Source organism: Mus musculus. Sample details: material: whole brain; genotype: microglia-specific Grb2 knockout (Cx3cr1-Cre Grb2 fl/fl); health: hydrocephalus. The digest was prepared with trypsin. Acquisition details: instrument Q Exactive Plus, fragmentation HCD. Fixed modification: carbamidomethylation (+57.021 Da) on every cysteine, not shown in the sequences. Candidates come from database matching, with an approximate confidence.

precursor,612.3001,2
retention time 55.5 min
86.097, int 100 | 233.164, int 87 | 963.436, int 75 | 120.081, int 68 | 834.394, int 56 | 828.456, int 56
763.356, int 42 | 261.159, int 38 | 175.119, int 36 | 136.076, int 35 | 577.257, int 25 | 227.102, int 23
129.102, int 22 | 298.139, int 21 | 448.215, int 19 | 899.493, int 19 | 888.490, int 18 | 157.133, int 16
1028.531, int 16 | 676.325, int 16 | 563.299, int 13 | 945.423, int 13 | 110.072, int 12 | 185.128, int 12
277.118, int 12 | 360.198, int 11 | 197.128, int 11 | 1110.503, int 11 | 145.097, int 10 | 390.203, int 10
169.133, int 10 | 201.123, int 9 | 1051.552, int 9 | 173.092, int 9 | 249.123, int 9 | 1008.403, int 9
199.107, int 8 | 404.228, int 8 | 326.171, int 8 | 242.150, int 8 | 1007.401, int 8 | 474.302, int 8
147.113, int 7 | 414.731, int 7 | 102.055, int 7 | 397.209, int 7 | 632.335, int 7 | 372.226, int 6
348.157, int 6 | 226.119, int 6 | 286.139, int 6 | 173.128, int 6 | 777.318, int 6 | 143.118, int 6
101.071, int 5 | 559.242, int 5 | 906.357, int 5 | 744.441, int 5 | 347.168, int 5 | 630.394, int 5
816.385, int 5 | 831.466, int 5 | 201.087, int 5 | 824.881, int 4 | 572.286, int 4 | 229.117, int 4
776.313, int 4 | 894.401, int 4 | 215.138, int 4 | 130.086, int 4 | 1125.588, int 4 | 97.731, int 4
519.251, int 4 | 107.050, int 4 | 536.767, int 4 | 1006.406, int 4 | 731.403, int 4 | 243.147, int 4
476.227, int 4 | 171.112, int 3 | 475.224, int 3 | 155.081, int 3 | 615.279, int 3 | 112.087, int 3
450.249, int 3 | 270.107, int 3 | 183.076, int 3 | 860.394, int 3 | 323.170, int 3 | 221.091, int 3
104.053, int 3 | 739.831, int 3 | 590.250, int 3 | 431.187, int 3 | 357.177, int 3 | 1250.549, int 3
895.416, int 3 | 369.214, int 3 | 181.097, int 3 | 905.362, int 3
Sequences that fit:
- LFEASVETGDR (99%)
Chemical formula: C52H82N14O20 | Monoisotopic mass: 1222.5830 Da | Error: +2.2 ppm | Share of listed intensity explained: 54% | Bonds covered: 9 of 10 | Protein: Cytosol aminopeptidase (Lap3, Q9CPY7) | Protein positions: 418-428 | Protein's organism: Mus musculus | Neutral mass: 1222.586 Da
Peak labels: immonium L/I 86.10; a2 233.16; y9 963.44; immonium F 120.08; y8 834.39; y7 763.36; b2 261.16; y1 175.12; y5 577.26; y4 448.22; y6 676.33; y9-18 945.42; int FE 277.12; y10 1110.50; b3 390.20; int VE-28 201.12; int EA-28 173.09; int FE-28 249.12; immonium E 102.06; int FEA 348.16; y5-18 559.24; y3 347.17; y8-18 816.39; int EA 201.09; int VE 229.12; b2-18 243.15; immonium R-17 112.09; int EA-18 183.08; y4-17 431.19
Apparently also in the isolation window: VPEAPVIDTQR (2+, m/z 612.83): b2 197.13; b3 326.17; b4 397.21; y3 404.23; y4 519.25; y5 632.34; y6 731.40; y7 828.46; y8 899.49; y9 1028.53; y10 1125.59